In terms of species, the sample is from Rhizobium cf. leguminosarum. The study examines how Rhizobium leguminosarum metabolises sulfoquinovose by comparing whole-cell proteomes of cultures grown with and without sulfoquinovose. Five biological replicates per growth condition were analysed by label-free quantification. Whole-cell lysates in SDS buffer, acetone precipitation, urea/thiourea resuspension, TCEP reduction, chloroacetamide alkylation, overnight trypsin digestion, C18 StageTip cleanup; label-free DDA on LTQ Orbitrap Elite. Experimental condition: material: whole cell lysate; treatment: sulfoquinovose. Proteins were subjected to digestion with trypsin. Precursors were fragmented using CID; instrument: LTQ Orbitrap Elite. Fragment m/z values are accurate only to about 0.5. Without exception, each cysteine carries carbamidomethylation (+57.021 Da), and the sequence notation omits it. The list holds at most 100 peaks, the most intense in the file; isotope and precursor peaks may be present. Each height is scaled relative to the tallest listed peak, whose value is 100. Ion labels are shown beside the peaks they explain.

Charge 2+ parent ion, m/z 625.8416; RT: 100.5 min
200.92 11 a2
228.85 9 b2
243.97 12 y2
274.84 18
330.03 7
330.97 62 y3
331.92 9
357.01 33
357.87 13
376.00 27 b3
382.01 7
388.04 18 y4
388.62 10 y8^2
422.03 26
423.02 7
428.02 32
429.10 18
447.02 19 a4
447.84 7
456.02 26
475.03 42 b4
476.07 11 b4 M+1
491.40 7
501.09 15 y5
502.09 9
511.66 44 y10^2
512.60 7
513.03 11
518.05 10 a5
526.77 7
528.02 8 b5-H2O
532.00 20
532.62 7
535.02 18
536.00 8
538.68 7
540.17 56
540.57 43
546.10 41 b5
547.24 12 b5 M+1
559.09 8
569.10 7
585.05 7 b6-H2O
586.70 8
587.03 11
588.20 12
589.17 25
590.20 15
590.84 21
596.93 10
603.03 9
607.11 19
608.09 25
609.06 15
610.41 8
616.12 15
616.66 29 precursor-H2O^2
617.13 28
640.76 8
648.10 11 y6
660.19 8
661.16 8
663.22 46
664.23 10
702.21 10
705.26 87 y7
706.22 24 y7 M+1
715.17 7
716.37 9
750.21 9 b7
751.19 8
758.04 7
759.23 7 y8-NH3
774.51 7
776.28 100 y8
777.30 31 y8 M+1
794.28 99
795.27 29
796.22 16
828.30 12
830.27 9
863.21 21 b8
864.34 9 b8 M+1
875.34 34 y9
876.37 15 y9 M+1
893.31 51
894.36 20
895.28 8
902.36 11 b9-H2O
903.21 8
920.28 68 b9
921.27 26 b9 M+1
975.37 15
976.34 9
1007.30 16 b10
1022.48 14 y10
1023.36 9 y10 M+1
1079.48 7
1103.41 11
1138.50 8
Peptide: N(deam)LFVAGFIGSPK (prob. 0.98)
Share of listed intensity explained: 45% | Cleavages seen: 9 of 11 | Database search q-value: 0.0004 | Measured neutral mass: 1249.669 Da